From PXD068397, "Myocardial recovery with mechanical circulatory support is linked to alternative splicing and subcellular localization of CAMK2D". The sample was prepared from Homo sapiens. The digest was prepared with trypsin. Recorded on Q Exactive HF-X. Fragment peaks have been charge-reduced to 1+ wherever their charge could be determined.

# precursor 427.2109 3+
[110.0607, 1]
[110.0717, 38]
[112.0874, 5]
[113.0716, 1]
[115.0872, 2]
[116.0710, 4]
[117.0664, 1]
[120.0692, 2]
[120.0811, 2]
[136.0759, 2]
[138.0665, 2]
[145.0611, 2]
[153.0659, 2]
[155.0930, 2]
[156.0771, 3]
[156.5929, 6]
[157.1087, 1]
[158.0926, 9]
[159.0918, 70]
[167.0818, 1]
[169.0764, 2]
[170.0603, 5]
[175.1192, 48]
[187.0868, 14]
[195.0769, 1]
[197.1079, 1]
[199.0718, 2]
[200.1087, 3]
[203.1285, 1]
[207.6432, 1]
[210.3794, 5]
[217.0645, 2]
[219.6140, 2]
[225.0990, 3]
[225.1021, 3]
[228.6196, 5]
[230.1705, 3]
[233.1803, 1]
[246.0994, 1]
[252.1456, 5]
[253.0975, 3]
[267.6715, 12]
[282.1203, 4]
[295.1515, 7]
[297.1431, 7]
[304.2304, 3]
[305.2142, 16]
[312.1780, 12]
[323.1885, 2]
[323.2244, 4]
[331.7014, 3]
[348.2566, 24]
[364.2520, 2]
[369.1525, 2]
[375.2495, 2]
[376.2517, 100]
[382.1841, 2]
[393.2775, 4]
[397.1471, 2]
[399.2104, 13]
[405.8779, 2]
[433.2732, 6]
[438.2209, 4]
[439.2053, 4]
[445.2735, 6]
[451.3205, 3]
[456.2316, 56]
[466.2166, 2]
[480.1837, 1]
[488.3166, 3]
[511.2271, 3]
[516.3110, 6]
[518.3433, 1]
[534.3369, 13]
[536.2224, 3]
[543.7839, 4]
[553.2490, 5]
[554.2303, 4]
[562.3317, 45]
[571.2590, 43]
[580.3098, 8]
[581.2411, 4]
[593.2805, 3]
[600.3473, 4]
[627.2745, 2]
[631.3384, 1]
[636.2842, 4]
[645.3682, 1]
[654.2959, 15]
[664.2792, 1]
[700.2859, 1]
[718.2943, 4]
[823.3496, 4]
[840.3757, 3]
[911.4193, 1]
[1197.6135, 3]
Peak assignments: 175.1192 is y1 +R | 312.1780 is y2 +H | 156.5929 is y2++ | 399.2104 is y3 +S | 200.1087 is y3++ | 456.2316 is y4 +G | 228.6196 is y4++ | 571.2590 is y5 +D | 718.2943 is y6 +M[+15.9949] | 376.2517 is b1 +[+304.2071]-A | 562.3317 is b2 +W | 157.1087 is y1-H2O | 158.0926 is y1-NH3 | 295.1515 is y2-NH3 | 382.1841 is y3-NH3 | 438.2209 is y4-H2O | 439.2053 is y4-NH3 | 219.6140 is y4-H2O++ | 554.2303 is y5-NH3 | 654.2959 is y6-CH4SO | 700.2859 is y6-H2O | 840.3757 is y7-CH4SO | 645.3682 is b3-CH4SO | 348.2566 is a1 | 534.3369 is a2 | 405.8779 is p-CH4SO+++ | 117.0664 is int. GS-CO | 145.0611 is int. GS | 225.0990 is int. SH | 282.1203 is int. GSH | 397.1471 is int. DGSH | 110.0717 is imm H | 112.0874 is imm R-NH3 | 159.0918 is imm W | 305.2142 is whole tag
ID: [+304.2071]-AWM[+15.9949]DGSHR, secure, 99%
Precursor error: +0.7 ppm | Protein match: Prolow-density lipoprotein receptor-related protein 1 (LRP1, Q07954) | Location: 682-689 | Neutral mass: 1278.611 Da | Order not fixed by the main ion series: none